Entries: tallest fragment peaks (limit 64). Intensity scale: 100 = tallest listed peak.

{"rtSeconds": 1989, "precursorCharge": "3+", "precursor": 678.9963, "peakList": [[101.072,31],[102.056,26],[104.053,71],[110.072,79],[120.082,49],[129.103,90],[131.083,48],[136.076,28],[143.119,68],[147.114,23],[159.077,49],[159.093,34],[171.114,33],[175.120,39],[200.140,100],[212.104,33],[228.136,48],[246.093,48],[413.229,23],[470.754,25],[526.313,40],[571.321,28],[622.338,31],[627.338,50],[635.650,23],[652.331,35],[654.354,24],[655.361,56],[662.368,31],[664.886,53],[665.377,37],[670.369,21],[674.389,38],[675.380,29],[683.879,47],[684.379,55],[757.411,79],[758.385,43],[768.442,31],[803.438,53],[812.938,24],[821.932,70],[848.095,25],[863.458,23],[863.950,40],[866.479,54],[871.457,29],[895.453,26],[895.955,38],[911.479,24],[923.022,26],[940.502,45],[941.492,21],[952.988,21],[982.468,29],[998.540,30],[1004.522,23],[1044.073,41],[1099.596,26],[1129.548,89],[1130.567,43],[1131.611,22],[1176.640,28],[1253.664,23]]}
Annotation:
m/z 175.120: y1 +R
m/z 674.389: y5
m/z 803.438: y6 +E
m/z 940.502: y7 +H
m/z 470.754: y7++
m/z 1253.664: y10 +EAI
m/z 627.338: y10++
m/z 683.879: y11++ +I
m/z 757.411: y12++ +F
m/z 821.932: y13++ +E
m/z 895.453: y14++ +M[+15.9949]
m/z 246.093: b2 +MN
m/z 812.938: y13-H2O++
m/z 863.458: y14-CH4SO++
m/z 102.056: E immonium
m/z 104.053: M immonium
m/z 110.072: H immonium
m/z 120.082: F immonium
m/z 684.379: y11++ isotope
m/z 895.955: y14++ isotope
Best hit: MNM[+15.9949]EFIEAIHELEKER
Match probability: 0.99
Mods: oxidation on M3
Monoisotopic mass: 2033.9550 Da
Error: +5.9 ppm
From protein: Transcription termination/antitermination protein NusA (nusA, A0A8S0X0F1)
Protein's organism: Acididesulfobacillus acetoxydans
Order not shown by the fragments: M1-N2, E7-I9, L12-E15
Probably co-isolated: SALPNSEILIHQPLIGGHGLSGQATEIEIHTR, charge 5, m/z 678.57; its peaks: b2 159.077, y3 413.229, y4 526.313, y5 655.361, y6 768.442, y8 998.540

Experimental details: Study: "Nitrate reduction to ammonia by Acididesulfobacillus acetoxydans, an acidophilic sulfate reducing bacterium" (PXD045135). Origin (species): Acididesulfobacillus acetoxydans. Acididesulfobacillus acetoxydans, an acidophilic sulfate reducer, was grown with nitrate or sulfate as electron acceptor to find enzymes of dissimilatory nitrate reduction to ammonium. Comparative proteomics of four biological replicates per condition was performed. The sample: strain: DSM 29876; material: cells; medium: anoxic basal medium with glycerol and yeast extract; time: mid-exponential phase; treatment: nitrate as electron acceptor (20 mM nitrate). Digestion protease: trypsin. Tandem mass spectra were obtained on Orbitrap Exploris 480 by means of HCD fragmentation.